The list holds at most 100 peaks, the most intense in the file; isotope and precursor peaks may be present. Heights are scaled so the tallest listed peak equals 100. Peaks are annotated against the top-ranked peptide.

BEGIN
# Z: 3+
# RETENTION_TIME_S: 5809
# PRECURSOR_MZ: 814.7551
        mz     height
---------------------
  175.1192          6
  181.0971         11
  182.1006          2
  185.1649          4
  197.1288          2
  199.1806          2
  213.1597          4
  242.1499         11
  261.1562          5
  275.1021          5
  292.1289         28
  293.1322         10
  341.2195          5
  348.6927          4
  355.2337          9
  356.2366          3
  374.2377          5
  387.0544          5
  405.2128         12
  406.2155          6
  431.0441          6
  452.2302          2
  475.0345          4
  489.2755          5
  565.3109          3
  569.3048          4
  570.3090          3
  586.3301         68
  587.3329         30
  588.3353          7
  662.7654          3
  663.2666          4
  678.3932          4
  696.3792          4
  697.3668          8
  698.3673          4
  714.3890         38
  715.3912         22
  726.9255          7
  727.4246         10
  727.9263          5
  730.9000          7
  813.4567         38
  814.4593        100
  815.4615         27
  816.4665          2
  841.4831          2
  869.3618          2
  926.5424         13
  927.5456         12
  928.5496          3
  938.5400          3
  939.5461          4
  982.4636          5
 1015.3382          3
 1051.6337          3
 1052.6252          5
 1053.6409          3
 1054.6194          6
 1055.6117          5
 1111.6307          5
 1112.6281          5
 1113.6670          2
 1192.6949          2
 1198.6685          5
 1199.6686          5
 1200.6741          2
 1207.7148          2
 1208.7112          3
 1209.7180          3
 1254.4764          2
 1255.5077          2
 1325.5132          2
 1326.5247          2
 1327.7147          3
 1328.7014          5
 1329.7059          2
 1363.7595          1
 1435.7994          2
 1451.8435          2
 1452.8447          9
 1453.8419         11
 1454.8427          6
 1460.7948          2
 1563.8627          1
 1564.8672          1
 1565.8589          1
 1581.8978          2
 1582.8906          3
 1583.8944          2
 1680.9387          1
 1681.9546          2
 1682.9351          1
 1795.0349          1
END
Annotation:
| m/z | ion |
|---|---|
| 175.1192 | y_1 |
| 452.2302 | y_3 |
| 565.3109 | y_4 |
| 678.3932 | y_5 |
| 1460.7948 | y_13 |
| 730.9000 | y_13^2 |
| 982.4636 | b_9 |
Proposed peptides:
* HVDMDLSALPPTTAMAILLYNR (90%)
Modified residues: none; Elemental formula: C108H176N28O32S2; Error: -0.5 ppm; Bond coverage: 5 of 21; Taxon: Mus musculus; Observed mass: 2441.243 Da

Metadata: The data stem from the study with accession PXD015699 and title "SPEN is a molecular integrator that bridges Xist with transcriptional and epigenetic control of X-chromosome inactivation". The sample was obtained from Mus musculus. Experimental condition: material: nuclear extract; extract: GFP-trap immunoprecipitate. The sample was digested using trypsin. Spectra were recorded on Q Exactive HF-X using HCD fragmentation.